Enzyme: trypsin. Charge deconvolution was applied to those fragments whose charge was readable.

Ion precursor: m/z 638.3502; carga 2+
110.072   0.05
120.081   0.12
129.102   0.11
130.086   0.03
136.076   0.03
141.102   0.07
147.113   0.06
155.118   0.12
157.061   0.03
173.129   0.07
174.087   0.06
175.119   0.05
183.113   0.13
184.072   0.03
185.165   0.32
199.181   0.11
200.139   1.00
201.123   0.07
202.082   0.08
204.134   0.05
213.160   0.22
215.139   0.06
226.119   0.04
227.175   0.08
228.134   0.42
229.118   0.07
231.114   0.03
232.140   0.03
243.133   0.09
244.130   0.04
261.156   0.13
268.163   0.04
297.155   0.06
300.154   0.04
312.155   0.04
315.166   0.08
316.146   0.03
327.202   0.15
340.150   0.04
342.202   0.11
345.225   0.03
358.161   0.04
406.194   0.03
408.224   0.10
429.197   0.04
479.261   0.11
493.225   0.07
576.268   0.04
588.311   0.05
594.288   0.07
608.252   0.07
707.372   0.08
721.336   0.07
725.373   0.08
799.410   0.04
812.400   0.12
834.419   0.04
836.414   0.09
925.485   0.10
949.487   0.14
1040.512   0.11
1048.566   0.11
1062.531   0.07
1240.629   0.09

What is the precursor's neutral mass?
The neutral mass is 1274.686 Da, from (m/z − 1.00728) × 2.

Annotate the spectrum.
147.113 y1
261.156 y2
408.224 y3
479.261 y4
594.288 y5
707.372 y6
836.414 y7
1048.566 y9
228.134 b2
327.202 b3
129.102 y1-H2O
130.086 y1-NH3
244.130 y2-NH3
200.139 a2
185.165 internal IV-CO
201.123 internal LD-CO
213.160 internal IV
215.139 internal IE-CO
229.118 internal LD
243.133 internal IE
300.154 internal LDA
340.150 internal ELD-H2O
342.202 internal VIE
358.161 internal ELD
429.197 internal ELDA
120.081 immonium F

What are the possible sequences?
{"NIVIELDAFNK": 0.99}

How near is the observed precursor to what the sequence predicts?
Theoretical m/z = 638.3508, thus error = -0.9 ppm.